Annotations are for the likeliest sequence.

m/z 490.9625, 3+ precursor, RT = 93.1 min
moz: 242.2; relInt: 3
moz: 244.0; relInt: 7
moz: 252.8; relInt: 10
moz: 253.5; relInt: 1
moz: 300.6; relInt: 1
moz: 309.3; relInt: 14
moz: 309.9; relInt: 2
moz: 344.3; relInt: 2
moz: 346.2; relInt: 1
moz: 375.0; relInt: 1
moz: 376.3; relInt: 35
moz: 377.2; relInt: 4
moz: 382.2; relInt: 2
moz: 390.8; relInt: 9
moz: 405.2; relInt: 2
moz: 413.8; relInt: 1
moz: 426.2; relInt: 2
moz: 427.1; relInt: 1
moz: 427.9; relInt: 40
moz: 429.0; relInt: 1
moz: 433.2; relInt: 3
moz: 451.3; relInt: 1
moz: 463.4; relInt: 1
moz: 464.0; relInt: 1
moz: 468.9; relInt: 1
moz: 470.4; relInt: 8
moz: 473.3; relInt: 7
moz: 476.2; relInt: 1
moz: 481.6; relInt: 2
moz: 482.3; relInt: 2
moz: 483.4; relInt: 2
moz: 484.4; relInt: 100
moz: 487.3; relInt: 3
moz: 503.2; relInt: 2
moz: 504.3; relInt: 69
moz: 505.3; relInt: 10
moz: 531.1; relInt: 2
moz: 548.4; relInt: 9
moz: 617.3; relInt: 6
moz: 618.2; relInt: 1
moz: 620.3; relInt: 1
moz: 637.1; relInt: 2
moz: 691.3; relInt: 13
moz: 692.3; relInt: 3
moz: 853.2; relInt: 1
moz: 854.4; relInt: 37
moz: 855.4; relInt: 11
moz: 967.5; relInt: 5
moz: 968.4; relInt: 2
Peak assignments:
y1 +K[TMT6plex]	376.3
y2 +Q	504.3
y2++	252.8
y3 +I	617.3
y3++	309.3
y4++ +Y	390.8
b4	691.3
b5 +Y	854.4
b5++	427.9
b6 +I	967.5
b6++	484.4
b7++ +Q	548.4
y2-NH3	487.3
y1 iso1	377.2
y2 iso1	505.3
y3 iso1	618.2
b4 iso1	692.3
b5 iso1	855.4
b6 iso1	968.4
Likeliest peptide: [TMT6plex]-NLYAYIQK[TMT6plex]
Posterior probability: 0.99
Modified residues: a TMT 6/10/11-plex tag on the N-terminus and a TMT 6/10/11-plex tag on K8; Formula: C64[13C]8H113N13[15N]2O17; Error: +0.6 ppm; Cleavages seen: 4 of 7; From protein: Receptor-type tyrosine-protein phosphatase delta (Ptprd, Q64487); Precursor neutral mass: 1469.866 Da; Order taken from the database: N1-A4

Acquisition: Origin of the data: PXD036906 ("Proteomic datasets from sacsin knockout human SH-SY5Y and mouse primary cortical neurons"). The material is from Mus musculus. Peptides were generated by digestion with trypsin. MS2 fragmentation method: CID. Expect fragment mass errors of up to 0.5 m/z.